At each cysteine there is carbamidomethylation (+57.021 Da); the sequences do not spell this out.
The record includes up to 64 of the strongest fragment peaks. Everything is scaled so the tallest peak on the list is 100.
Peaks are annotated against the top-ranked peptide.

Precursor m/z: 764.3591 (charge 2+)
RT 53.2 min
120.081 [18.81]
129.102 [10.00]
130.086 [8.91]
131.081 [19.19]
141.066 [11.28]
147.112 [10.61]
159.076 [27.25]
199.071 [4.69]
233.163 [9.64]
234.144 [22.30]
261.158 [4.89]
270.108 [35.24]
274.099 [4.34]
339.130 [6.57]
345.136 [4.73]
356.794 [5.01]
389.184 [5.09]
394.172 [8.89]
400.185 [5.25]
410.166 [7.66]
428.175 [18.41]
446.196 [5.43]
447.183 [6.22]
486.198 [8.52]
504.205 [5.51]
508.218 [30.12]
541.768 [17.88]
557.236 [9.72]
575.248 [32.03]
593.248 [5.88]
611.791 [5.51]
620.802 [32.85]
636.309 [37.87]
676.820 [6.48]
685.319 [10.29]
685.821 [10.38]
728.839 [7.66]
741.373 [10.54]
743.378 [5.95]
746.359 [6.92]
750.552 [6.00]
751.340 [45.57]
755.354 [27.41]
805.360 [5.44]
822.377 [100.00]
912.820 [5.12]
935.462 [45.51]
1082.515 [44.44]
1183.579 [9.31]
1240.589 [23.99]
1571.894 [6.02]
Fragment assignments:
147.112  y1 +K
234.144  y2 +S
394.172  y3 +C
508.218  y4 +N
636.309  y5 +K
751.340  y6 +D
822.377  y7 +A
935.462  y8 +I
1082.515  y9 +F
541.768  y9^2+
1183.579  y10 +T
1240.589  y11 +G
620.802  y11^2+
685.319  y12^2+ +E
728.839  y13^2+ +S
159.076  b2 +AS
345.136  b4 +EG
446.196  b5 +T
593.248  b6 +F
129.102  y1-H2O
130.086  y1-NH3
805.360  y7-NH3
611.791  y11-H2O^2+
676.820  y12-NH3^2+
141.066  b2-H2O
270.108  b3-H2O
428.175  b5-H2O
575.248  b6-H2O
131.081  a2
755.354  precursor-H2O^2+
233.163  int. FI-CO
261.158  int. FI
120.081  imm. F
685.821  y12^2+ iso1
Candidate sequences:
1. ASEGTFIADKNCSK - 99%
Chemical formula: C63H102N18O24S; Precursor mass error: +0.1 ppm; Bond coverage: 13 of 13; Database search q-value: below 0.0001; Neutral mass: 1526.704 Da; Residues whose order the peaks leave open: none

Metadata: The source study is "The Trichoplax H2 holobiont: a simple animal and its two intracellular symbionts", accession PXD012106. Source species: Trichoplax sp. H2. FASP digestion of pooled Trichoplax (10 or 30 animals), 0.8-3 ug peptide, nanoLC 75 cm C18 column with 460 min gradient, Q Exactive Plus. Conditions of this sample: material: whole animals. The proteins underwent trypsin digestion. Fragmentation was done with HCD.